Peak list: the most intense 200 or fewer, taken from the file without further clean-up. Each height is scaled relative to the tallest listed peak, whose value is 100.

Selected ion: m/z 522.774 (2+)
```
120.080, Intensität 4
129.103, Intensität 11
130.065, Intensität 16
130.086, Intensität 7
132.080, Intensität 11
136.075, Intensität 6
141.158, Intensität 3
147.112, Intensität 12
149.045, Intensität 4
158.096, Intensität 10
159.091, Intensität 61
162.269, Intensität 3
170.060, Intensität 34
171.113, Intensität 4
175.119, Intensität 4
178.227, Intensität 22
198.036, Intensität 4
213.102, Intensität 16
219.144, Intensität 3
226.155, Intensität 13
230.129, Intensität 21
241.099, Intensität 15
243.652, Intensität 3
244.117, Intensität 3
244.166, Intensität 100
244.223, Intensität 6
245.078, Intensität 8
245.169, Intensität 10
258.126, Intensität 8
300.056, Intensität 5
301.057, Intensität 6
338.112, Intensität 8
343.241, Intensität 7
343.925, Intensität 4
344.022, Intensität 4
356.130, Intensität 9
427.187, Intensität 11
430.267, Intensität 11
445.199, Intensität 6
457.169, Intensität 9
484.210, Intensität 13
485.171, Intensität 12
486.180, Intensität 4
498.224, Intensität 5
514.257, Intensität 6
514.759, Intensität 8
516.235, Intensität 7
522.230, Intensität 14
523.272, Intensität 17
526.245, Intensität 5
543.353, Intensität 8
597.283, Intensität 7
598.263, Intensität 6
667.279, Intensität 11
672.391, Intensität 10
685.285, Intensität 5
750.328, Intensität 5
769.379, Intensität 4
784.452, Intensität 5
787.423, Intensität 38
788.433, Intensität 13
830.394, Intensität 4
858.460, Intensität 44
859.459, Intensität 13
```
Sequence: WADELSVPK
Probability correct: 99%
Modified residues: none
Theoretical neutral mass: 1043.5288 Da
Share of listed intensity explained: 53%
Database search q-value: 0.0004
Protein: Uncharacterized protein (I4F81_004446, A0ACC3BWF7)
Measured neutral mass: 1043.533 Da
Identified fragments: {"129.103": "y1-H2O+", "130.086": "y1-NH3+", "147.112": "y1+", "159.091": "immonium W", "226.155": "y2-H2O+", "230.129": "a2+", "244.166": "y2+", "245.078": "int. DE", "245.169": "y2+ isotope", "258.126": "b2+", "343.241": "y3+", "430.267": "y4+", "514.257": "parent-NH3++", "514.759": "parent-NH3++ isotope", "543.353": "y5+", "672.391": "y6+", "787.423": "y7+", "788.433": "y7+ isotope", "858.460": "y8+", "859.459": "y8+ isotope"}

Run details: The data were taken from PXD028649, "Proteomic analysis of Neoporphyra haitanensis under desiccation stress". Sample from Pyropia haitanensis. Recorded for this sample: material: thalli; treatment: desiccation to 5% relative water content. The protease here was trypsin. Recorded with HCD fragmentation (instrument: Orbitrap Fusion Lumos).